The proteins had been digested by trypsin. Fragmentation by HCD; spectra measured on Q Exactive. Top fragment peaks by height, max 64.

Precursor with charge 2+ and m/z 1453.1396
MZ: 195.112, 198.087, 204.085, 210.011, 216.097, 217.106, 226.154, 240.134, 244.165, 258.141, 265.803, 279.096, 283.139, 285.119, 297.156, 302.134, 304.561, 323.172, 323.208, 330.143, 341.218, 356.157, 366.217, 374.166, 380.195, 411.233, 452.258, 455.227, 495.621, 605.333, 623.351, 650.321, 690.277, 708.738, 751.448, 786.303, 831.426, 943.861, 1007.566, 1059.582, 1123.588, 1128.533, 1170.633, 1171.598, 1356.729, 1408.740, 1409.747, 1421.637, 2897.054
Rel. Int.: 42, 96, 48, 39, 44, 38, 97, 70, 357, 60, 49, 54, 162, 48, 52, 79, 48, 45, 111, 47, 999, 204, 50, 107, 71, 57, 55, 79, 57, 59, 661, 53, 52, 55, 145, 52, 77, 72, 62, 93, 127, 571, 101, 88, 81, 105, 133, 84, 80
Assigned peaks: {"int PP": 195.112, "int SQ-H2O": 198.087, "int SQ": 216.097, "y2-H2O": 226.154, "y2": 244.165, "int DY": 279.096, "int PGQ": 283.139, "int SVD": 302.134, "int QPP": 323.172, "y3-H2O": 323.208, "y3": 341.218, "b4-H2O": 356.157, "b4": 374.166, "int PGQP": 380.195, "int QKPG": 411.233, "y4-NH3": 452.258, "b5-H2O": 455.227, "y6": 623.351, "y7": 751.448, "y9": 1007.566, "y10": 1170.633}
Proposed sequence: ASQSVDYDGDSYM(ox)NWYQQKPGQPPK
Posterior probability: 0.90
PTMs: oxidation on M13
Precursor error: -0.5 ppm
Backbone bonds with an ion: 7 of 24
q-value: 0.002
Order taken from the database: A1-S4, V5-W15, P20-Q22, P24-K25